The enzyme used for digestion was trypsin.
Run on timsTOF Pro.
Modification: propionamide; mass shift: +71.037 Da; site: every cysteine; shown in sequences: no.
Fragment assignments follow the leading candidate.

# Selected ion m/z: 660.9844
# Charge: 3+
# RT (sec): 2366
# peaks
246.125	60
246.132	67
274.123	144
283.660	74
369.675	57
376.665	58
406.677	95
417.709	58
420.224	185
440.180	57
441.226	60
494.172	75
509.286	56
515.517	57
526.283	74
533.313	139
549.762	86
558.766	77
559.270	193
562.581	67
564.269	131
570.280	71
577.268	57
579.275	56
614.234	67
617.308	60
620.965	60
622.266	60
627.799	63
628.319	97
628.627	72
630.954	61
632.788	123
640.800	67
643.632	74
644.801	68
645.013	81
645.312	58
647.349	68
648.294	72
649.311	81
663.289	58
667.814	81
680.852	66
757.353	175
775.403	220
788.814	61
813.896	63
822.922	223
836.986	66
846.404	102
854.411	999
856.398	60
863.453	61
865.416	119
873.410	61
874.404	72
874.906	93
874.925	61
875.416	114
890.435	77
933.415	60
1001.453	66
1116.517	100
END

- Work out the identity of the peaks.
  * 420.224 = y4
* 533.313 = y5
* 647.349 = y6
* 775.403 = y8
* 890.435 = y9
* 1116.517 = y11
* 558.766 = y11(2+)
* 757.353 = y14(2+)
* 854.411 = y16(2+)
* 274.123 = b2
* 376.665 = b6(2+)
* 865.416 = b7
* 873.410 = y9-NH3
* 1001.453 = y10-H2O
* 549.762 = y11-H2O(2+)
* 246.125 = a2

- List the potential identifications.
  VCPPHM(+15.99)LPEDGANLSSAR
Reliability: very high

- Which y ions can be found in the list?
  y4, y5, y6, y8, y9, y11, y14 and y16.

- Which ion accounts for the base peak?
  Ion: y16(2+). m/z: 854.411. Corresponds to the last 16 residues (PPHMLPEDGANLSSAR), charge 2+.

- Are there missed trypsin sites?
  No.